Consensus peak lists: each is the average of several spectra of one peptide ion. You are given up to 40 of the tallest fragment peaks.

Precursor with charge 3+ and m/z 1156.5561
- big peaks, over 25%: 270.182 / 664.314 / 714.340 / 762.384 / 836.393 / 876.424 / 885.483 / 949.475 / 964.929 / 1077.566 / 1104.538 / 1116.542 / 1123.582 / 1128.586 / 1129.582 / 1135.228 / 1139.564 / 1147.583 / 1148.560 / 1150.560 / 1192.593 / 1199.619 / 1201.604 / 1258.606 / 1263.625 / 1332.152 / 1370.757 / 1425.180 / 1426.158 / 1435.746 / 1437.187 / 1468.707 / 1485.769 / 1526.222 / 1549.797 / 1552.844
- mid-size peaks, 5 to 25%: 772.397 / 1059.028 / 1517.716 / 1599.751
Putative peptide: GVLFN(+0.98)SGEFNGLDHEAAFNAIADKLTAM(+15.99)GVGER [90%]
Modified residues: deamidation on N5 and oxidation on M28
Chemical formula: C151H231N41O51S
Matched intensity: 48%
Backbone bonds with an ion: 16 of 32
Source protein: Leucine--tRNA ligase (leuS, P07813)
Residues: 379-411
Residues the ladder does not order: G1-V2, G7-E8, G11-L12, H14-I21, T26-A27, M28-R33
Fragment matches:
  664.31 y6
  836.39 y8
  949.48 y9
  1077.57 y10
  1192.59 y11
  1263.63 y12
  1059.03 y20++
  1116.54 y21++
  1201.60 y23++
  1258.61 y24++
  1332.15 y25++
  1425.18 y27++
  1468.71 y28++
  1526.22 y29++
  1599.75 y30++
  1104.54 y31+++
  270.18 b3
  885.48 y9-CH4SO
  772.40 y15-H2O++
  1517.72 y29-NH3++
  1135.23 precursor-CH4SO+++
  1150.56 precursor-H2O+++

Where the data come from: The origin of the sample is Escherichia coli. For these spectra the fragmentation method was HCD.